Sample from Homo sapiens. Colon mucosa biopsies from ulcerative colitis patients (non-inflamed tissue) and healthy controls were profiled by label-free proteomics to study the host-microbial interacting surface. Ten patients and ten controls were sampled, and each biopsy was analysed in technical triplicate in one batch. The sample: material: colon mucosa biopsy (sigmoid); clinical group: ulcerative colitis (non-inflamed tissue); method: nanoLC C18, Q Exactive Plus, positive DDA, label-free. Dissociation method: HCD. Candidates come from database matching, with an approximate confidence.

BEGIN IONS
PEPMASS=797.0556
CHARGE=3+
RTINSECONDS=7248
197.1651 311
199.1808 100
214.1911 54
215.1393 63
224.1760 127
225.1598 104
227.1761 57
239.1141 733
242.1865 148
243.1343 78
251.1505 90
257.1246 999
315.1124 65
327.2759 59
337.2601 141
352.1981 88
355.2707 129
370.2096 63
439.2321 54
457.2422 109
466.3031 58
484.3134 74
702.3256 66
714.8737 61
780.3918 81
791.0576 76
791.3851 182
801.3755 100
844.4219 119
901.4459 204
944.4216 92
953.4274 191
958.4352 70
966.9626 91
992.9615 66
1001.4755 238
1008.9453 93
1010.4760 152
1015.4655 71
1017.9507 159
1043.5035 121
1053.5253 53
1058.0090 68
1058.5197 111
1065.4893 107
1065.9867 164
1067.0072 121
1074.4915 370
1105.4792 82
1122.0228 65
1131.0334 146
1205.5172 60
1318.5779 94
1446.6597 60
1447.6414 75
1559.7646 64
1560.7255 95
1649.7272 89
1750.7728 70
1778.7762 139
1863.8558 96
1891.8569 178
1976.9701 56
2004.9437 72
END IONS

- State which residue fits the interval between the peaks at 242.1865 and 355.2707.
  The match is leucine or isoleucine (L/I): gap 113.0842, residue mass 113.0841.

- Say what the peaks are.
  {"257.1246": "y2", "370.2096": "y3", "457.2422": "y4", "702.3256": "y6", "1105.4792": "y10", "953.4274": "y17++", "1017.9507": "y18++", "1074.4915": "y19++", "1131.0334": "y20++", "242.1865": "b2", "355.2707": "b3", "484.3134": "b4", "714.8737": "b13++", "1559.7646": "b14", "780.3918": "b14++", "844.4219": "b15++", "901.4459": "b16++", "966.9626": "b17++", "1010.4760": "b18++", "239.1141": "y2-H2O", "352.1981": "y3-H2O", "439.2321": "y4-H2O", "944.4216": "y17-H2O++", "1008.9453": "y18-H2O++", "1065.4893": "y19-H2O++", "1065.9867": "y19-NH3++", "1122.0228": "y20-H2O++", "224.1760": "b2-H2O", "225.1598": "b2-NH3", "337.2601": "b3-H2O", "466.3031": "b4-H2O", "1001.4755": "b18-H2O++", "1058.0090": "b19-H2O++", "214.1911": "a2", "327.2759": "a3", "791.0576": "parent-H2O+++", "791.3851": "parent-NH3+++", "199.1808": "int LL-CO", "215.1393": "int LE-CO", "227.1761": "int LL", "243.1343": "int LE", "251.1505": "int IH", "1058.5197": "b19-H2O++ isotope"}

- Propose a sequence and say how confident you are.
  KLLEGEESRLESGMQNMSIHT
Confidence in the match: 0.99

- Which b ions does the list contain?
  b2, b3, b4, b13, b14, b15, b16, b17 and b18.

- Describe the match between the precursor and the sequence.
  That is an error of +1.5 ppm, since the calculated m/z is 797.0544.

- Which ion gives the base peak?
  m/z 257.1246 = y2; the last 2 residues (HT), charge 1+.